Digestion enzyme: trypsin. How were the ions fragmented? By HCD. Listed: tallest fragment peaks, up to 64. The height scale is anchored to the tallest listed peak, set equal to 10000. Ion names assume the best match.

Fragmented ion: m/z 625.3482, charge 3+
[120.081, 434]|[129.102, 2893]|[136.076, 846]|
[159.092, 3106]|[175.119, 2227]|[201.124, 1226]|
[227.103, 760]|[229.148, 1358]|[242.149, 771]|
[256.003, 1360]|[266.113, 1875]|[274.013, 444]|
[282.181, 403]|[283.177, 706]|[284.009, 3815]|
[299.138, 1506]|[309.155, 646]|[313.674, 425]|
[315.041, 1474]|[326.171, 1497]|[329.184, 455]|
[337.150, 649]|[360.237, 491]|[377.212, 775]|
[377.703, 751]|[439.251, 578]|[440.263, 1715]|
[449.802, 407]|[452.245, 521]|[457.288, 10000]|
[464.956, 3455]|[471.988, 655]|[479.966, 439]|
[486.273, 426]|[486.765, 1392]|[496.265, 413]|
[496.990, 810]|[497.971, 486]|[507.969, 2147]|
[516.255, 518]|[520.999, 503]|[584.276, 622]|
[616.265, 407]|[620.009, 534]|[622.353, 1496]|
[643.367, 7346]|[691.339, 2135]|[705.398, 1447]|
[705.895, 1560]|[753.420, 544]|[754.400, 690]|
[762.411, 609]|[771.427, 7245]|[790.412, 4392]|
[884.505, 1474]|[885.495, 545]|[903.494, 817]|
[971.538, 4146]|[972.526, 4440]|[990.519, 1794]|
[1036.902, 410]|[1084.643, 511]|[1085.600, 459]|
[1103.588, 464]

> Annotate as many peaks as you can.
y1 = 175.119; y3 = 360.237; y4 = 457.288; y4++ = 229.148; y5 = 643.367; y6 = 771.427; y7 = 884.505; y8 = 971.538; y8++ = 486.273; y12++ = 705.398; b3 = 266.113; b4 = 337.150; b7 = 691.339; b8 = 790.412; b9 = 903.494; b9++ = 452.245; b10 = 990.519; y4-NH3 = 440.263; y5-NH3++ = 313.674; y6-NH3 = 754.400; y6-NH3++ = 377.703; b9-H2O = 885.495; b10-H2O = 972.526; b10-H2O++ = 486.765; b11-H2O = 1085.600; a4 = 309.155; a8 = 762.411; int. LS = 201.124; int. PE = 227.103; int. IQ = 242.149; int. PGK = 283.177; int. PEV = 326.171; int. SIQ = 329.184; int. PEVL = 439.251; int. PAKPEV = 622.353; immonium W = 159.092; y12++ isotope = 705.895

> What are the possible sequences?
(pyro)-QGPAKPEVLSIQWPGKR
Probability correct: 99%
Close rivals: nothing close

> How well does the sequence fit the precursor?
Error +0.9 ppm vs. calculated m/z 625.3476.

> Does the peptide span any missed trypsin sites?
The enzyme failed to cut after K16, giving a count of 1.